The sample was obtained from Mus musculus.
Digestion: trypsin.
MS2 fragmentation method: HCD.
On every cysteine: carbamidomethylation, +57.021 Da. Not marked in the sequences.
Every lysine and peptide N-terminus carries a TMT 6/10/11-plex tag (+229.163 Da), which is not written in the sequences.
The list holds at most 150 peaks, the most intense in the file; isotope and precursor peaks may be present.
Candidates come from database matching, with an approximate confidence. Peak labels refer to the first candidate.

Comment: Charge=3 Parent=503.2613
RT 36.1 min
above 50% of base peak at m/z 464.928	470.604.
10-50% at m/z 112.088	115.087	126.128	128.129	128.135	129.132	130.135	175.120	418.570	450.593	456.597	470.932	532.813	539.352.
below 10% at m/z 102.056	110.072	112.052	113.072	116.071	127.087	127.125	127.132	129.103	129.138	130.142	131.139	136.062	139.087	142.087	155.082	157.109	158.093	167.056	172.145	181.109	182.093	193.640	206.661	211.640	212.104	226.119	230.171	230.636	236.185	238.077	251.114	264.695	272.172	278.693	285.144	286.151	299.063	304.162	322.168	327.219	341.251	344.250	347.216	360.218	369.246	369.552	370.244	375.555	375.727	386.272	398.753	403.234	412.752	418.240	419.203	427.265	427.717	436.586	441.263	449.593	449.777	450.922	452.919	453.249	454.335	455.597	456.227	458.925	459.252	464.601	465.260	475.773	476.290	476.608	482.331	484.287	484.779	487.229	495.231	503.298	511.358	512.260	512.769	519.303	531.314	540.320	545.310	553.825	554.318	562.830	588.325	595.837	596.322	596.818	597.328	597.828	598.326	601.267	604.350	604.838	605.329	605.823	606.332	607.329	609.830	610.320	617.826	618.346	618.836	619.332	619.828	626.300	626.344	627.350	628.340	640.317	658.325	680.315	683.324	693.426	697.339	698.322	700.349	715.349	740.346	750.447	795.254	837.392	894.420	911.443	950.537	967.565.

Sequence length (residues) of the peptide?
A total of 12 residues.

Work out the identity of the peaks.
Imm-E 102.056
Imm-R-NH3 112.088
reporter 126.128
reporter 127.125
reporter 127.132
reporter 128.129
reporter 128.135
reporter 129.132
reporter 129.138
reporter 130.135
reporter 130.142
reporter 131.139
y1-H2O+ 157.109
y1-NH3+ 158.093
y1+ 175.120
b1++ 193.640
int. GPG 212.104
whole tag 230.171
y3++ 230.636
b3++ 278.693
y2-H2O+ 286.151
y2+ 304.162
y6-H3PO4++ 322.168
b4++ 327.219
b5-NH3++ 347.216
b6-NH3++ 375.727
b1+ 386.272
b7++ 412.752
y9-H3PO4++ 427.717
b8++ 441.263
y10-H3PO4++ 456.227
precursor-H3PO4+++ 470.604
b9-H3PO4++ 475.773
b2-NH3+ 482.331
y11-H3PO4++ 512.769
b3-NH3+ 539.352
b10-H3PO4++ 553.825
b11-H3PO4++ 618.346
b11-H2O++ 658.325
b5-NH3+ 693.426
y7-H3PO4+ 700.349
b6-NH3+ 750.447
y10-H3PO4+ 911.443
b9-H3PO4+ 950.537

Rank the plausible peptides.
RLGPGGGGS(+79.97)RER (confident, 99%)

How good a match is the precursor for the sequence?
The m/z should be 503.2613 in theory, so the error is +0.1 ppm.

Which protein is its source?
Transmembrane protein 11, mitochondrial (Tmem11, Q8BK08), residues 8 to 19.